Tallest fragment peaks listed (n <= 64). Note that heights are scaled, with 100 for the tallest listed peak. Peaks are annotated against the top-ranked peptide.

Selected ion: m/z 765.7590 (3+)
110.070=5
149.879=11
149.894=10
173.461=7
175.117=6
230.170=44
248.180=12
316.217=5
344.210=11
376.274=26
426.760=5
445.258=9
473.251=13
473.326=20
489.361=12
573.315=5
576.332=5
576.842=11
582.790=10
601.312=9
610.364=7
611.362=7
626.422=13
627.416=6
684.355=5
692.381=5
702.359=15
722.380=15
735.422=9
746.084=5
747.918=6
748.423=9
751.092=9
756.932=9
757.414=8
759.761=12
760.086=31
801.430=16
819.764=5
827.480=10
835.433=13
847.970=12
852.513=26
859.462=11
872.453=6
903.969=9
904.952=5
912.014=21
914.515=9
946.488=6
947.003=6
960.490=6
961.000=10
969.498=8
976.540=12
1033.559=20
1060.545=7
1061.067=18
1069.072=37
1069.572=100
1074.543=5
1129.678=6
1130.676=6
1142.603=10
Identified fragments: tag ion = 230.170; parent-NH3³⁺ = 760.086; y5 = 852.513; y1 = 376.274; y15²⁺ = 912.014; b6 = 801.430; b12²⁺ = 722.380; b5 = 702.359; y3 = 626.422; b2 = 473.251; b14²⁺ = 835.433; y16²⁺ = 976.540; parent-H2O³⁺ = 759.761; y13²⁺ = 847.970; y2 = 489.361; b1 = 344.210; b16²⁺ isotope = 961.000; y11²⁺ isotope = 748.423; a2 = 445.258; b4 = 601.312; b7 = 914.515; b15²⁺ = 903.969; y9²⁺ = 611.362; b16²⁺ = 960.490; y11²⁺ = 747.918; a4 = 573.315; imm(H) = 110.070; y5²⁺ = 426.760; b5-H2O = 684.355; a1 = 316.217; b8 = 1074.543
Matches: {"[+229.1629]-NEGATVLC[+57.0215]GGVRPEHLK[+229.1629]": 0.99}
Molecular formula: C93[13C]8H169N27[15N]2O29S
Calculated monoisotopic mass: 2294.2571 Da
Matched intensity: 49%
Backbone bonds with an ion: 11 of 16
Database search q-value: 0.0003
From protein: Aminoaldehyde dehydrogenase ALDH10A9, peroxisomal (ALDH10A9, Q9STS1)
Residues whose order the peaks leave open: G3-A4, G9-R12, P13-E14

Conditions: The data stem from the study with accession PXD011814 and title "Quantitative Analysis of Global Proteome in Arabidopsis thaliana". The sample derives from Arabidopsis thaliana. Sample details: material: seedling. Protease for the digest: trypsin. Fragmentation: HCD; instrument: Q Exactive.